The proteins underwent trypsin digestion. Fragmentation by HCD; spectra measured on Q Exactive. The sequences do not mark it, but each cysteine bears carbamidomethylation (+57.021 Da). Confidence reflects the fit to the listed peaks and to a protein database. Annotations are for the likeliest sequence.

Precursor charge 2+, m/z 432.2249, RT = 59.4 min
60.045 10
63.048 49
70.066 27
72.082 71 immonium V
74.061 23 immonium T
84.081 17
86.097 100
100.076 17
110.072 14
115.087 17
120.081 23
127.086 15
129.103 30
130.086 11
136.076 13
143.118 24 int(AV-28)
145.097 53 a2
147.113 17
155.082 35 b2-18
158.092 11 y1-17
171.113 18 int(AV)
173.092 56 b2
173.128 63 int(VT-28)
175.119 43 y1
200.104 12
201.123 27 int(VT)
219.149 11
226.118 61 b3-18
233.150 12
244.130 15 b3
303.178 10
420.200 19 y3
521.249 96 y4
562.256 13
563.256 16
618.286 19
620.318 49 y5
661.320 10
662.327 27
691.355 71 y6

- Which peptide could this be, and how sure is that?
  ATAVTMNR
Confidence in the match: very strong
Could also be: none close

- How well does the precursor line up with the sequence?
  The computed m/z is 432.2238; the error is therefore +2.5 ppm.